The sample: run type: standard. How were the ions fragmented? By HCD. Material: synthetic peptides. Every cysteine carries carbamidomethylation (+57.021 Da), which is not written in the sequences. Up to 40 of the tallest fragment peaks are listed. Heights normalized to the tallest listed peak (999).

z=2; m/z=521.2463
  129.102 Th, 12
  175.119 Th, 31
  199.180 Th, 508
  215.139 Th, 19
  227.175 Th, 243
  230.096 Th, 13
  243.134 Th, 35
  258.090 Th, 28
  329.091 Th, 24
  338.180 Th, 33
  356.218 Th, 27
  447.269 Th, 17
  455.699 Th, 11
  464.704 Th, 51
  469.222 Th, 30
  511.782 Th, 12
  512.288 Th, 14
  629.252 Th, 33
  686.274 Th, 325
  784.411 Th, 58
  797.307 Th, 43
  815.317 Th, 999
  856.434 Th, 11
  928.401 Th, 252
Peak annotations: 175.119 [y1 +R], 338.180 [y2 +Y], 469.222 [y3 +M], 629.252 [y4 +C], 686.274 [y5 +G], 815.317 [y6 +E], 928.401 [y7 +L], 464.704 [y7(2+)], 227.175 [b2 +IL], 356.218 [b3 +E], 797.307 [y6-18], 455.699 [y7-18(2+)], 199.180 [a2], 215.139 [internal-LE-28], 243.134 [internal-LE]
Best hit: ILEGCMYR
Certainty: 0.99
Competing matches: -
Mods: only the fixed ones
Calculated monoisotopic mass: 1040.4783 Da
Mass error: -0.3 ppm
Explained intensity: 93%
Bond coverage: 7 of 7
Precursor neutral mass: 1040.478 Da
Stretches of unproven order: none